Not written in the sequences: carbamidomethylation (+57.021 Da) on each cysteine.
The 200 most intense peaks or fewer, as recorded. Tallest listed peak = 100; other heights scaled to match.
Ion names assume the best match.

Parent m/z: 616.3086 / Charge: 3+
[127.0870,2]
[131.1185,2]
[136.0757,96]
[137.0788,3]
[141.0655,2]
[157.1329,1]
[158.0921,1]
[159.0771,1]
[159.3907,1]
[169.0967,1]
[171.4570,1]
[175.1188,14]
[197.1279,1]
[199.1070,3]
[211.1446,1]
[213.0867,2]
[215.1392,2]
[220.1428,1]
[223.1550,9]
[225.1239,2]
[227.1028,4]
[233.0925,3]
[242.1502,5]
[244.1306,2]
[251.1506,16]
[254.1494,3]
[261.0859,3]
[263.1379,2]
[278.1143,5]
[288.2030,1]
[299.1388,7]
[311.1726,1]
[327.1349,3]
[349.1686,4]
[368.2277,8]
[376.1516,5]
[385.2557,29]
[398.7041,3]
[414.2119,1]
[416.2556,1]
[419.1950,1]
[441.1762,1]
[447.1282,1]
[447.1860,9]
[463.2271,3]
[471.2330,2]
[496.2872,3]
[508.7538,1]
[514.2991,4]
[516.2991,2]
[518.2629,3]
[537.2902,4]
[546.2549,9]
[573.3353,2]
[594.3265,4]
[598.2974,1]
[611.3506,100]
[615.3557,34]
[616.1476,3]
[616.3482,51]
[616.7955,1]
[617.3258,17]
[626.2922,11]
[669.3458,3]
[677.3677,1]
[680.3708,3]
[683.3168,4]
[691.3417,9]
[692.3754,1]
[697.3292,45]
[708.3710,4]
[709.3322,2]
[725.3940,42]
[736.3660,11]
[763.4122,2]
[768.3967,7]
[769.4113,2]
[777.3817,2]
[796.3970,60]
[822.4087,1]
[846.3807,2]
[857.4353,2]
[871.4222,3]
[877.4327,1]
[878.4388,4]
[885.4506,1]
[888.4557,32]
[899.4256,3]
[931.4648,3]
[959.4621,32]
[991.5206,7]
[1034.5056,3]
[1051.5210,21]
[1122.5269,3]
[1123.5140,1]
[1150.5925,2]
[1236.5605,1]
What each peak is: y_1 175.1188, y_2 288.2030, y_3 385.2557, y_4 514.2991, y_5 611.3506, y_6 725.3940, y_7 888.4557, y_8 1051.5210, y_9 1150.5925, b_2 251.1506, b_4 463.2271, b_5 626.2922, b_6 697.3292, b_6++ 349.1686, b_7 796.3970, b_7++ 398.7041, b_8 959.4621, b_9 1122.5269, b_10 1236.5605, y_1-NH3 158.0921, y_3-NH3 368.2277, y_4-H2O 496.2872, y_5-NH3 594.3265, y_6-NH3 708.3710, y_7-NH3 871.4222, b_8-H2O++ 471.2330, a_2 223.1550, a_5 598.2974, a_8 931.4648, internal-PE-CO 199.1070, internal-LP 211.1446, internal-PD 213.0867, internal-PE 227.1028, internal-VY 263.1379, internal-YN 278.1143, internal-YY-CO 299.1388, internal-YY 327.1349, internal-PDY 376.1516, internal-YYN 441.1762, internal-PDYA 447.1860, internal-PDYAV 546.2549, imm. Y 136.0757, imm. Y 13C 137.0788
Sequences that fit: {"HLPDYAVYYNPEPLR": 0.99}
Mods: none | Calculated monoisotopic mass: 1845.9050 Da | Intensity explained: 73% | Bonds covered: 12 of 14

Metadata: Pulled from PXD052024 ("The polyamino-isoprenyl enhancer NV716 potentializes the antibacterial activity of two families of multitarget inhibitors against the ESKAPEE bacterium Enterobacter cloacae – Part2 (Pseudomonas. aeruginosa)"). The biological material was derived from Pseudomonas aeruginosa BWHPSA046. Recorded for this sample: strain: PAO1; material: total cell lysate; extract: streptavidin enrichment of desthiobiotin-clicked proteins. Enzymatic digestion was performed using trypsin. Spectrometer: Q Exactive Plus. Multiply charged fragments may be listed at their singly charged m/z, since the data were charge-deconvoluted.